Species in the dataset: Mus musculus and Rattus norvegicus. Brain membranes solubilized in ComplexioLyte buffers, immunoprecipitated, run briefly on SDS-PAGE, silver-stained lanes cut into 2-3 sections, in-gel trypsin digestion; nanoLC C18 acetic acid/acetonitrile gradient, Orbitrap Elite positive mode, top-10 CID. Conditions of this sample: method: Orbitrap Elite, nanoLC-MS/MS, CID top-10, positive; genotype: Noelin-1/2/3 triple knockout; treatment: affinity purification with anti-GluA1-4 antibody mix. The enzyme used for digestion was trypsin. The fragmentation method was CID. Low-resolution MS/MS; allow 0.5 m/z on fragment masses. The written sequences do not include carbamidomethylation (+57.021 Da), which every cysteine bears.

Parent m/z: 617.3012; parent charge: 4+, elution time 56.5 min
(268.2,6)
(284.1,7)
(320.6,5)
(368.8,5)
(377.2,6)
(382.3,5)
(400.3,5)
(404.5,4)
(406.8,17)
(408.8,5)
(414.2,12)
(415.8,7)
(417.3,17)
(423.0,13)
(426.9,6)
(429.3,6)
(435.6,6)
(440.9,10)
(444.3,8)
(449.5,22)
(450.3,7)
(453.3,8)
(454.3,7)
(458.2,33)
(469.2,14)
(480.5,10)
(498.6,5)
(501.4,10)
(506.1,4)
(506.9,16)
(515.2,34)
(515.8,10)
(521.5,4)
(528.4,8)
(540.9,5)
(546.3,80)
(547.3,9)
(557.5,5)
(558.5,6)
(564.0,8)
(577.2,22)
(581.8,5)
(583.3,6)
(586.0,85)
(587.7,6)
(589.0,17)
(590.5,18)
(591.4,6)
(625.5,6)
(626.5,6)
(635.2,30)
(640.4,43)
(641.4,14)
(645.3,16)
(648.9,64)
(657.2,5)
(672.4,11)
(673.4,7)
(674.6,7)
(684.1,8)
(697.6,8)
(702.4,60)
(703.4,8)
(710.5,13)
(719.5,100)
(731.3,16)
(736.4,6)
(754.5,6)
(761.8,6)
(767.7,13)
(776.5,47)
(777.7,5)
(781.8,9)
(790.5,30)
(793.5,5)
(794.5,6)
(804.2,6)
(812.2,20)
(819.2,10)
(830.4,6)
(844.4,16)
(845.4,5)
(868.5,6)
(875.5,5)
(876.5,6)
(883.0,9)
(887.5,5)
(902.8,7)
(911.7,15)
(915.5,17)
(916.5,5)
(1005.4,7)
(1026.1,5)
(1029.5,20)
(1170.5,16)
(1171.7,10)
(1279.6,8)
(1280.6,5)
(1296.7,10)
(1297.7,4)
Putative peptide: RGNAGDCLANPAVPWGQGVEIER (prob. 99%)
Mods: only the fixed ones
Monoisotopic mass: 2465.1870 Da
Precursor error: -4.6 ppm
Bond coverage: 14 of 22
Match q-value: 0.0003
Neutral mass: 2465.176 Da
Fragment annotation: {"y13++": 719.5, "y10++": 586.0, "y4+": 546.3, "b13++": 648.9, "y6+": 702.4, "y14++": 776.5, "b10++": 515.2, "b9++": 458.2, "b15++": 790.5, "y11++": 635.2, "b10+": 1029.5, "y15++": 812.2, "b12-H2O++": 590.5, "b9+": 915.5, "y3+": 417.3, "y5+": 645.3, "b8+": 844.4, "b7+": 731.3, "y10+": 1170.5, "b18++": 911.7, "b8++": 423.0, "y13-H2O++": 710.5, "b13+": 1296.7, "y10+ iso1": 1171.7, "b16++": 819.2, "b17++": 883.0, "y4+ iso1": 547.3, "b14++": 697.6, "b11++": 564.0, "y6+ iso1": 703.4, "y16++": 868.5, "y7+": 830.4, "b9+ iso1": 916.5, "b8+ iso1": 845.4, "y8+": 887.5, "b4-NH3+": 382.3, "b13+ iso1": 1297.7}